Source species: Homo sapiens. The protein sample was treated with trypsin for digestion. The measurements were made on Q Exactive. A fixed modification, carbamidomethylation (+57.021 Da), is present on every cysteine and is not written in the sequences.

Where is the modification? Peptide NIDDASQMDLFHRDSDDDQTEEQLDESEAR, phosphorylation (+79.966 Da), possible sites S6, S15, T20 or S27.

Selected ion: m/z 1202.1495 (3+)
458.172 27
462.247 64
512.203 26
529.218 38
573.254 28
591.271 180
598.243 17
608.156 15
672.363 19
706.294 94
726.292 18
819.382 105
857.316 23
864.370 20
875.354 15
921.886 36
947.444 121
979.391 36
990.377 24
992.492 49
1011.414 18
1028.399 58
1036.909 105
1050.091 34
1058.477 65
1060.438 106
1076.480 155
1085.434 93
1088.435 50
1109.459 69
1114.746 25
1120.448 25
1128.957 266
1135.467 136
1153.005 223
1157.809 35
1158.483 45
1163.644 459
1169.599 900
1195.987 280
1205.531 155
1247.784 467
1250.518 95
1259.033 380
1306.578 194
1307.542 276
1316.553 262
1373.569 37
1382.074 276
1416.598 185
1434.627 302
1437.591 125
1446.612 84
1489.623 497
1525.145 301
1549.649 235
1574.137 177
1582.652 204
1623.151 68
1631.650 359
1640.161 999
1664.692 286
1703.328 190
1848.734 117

What is seen for y12 at 1434.627, y13 at 1549.649 and y14 at 1664.692 fits S15 and does not fit T20. Compatible with b8 at 875.354, b9 at 990.377 and b11 at 1250.518: S15. Not compatible: S6. What is seen for y12 at 1434.627, y13 at 1549.649 and y14 at 1664.692 fits S15 and does not fit S27. The modification is assigned to S15: NIDDASQMDLFHRDS[Phospho]DDDQTEEQLDESEAR.

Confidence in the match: confident
Assignments: b5-NH3 (512.203), b5 (529.218), y5-H2O (573.254), y5 (591.271), b6-H2O (598.243), y6 (706.294), b7-H2O (726.292), y7 (819.382), b15-H3PO4^2+ (864.370), b8 (875.354), b16-H3PO4^2+ (921.886), y8 (947.444), b17-H3PO4^2+ (979.391), b9 (990.377), b17^2+ (1028.399), b18-H3PO4^2+ (1036.909), y9-H2O (1058.477), y18-H3PO4^2+ (1060.438), y9 (1076.480), y19-H3PO4^2+ (1128.957), y10 (1205.531), b11 (1250.518), y21-H3PO4^2+ (1259.033), y11 (1306.578), y22-H3PO4^2+ (1316.553), y23-H3PO4^2+ (1382.074), y12-H2O (1416.598), y12 (1434.627), y25-H3PO4^2+ (1489.623), y26-H3PO4^2+ (1525.145), y13 (1549.649), y26^2+ (1574.137), y27-H3PO4^2+ (1582.652), y27-NH3^2+ (1623.151), y27^2+ (1631.650), y28-H3PO4^2+ (1640.161), y14 (1664.692), y16-H3PO4 (1848.734)